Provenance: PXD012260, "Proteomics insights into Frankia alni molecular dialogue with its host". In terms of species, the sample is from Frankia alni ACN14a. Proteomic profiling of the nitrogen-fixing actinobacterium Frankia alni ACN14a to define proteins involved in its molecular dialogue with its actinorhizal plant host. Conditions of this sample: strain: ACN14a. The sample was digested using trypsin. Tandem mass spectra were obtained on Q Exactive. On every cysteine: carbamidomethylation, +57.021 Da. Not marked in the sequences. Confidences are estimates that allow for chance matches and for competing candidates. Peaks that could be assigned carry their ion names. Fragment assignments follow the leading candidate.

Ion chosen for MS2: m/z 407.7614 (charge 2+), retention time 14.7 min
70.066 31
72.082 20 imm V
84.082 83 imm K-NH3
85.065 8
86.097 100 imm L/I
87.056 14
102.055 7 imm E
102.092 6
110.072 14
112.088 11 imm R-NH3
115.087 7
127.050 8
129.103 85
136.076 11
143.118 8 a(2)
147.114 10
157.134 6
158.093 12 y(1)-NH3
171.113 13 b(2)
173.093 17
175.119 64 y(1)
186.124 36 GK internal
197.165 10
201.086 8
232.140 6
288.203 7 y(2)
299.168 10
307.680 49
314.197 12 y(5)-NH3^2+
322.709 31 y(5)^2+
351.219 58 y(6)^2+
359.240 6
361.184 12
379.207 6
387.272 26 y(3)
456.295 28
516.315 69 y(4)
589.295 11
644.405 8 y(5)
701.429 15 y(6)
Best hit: LGKEVIR
How sure: almost certain
Also possible: n/a
Modified residues: none | Chemical formula: C36H67N11O10 | Explained intensity: 61% | Bond coverage: 6 of 6 | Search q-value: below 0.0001 | Species: Frankia alni | Observed mass: 813.508 Da | Order not fixed by the main ion series: none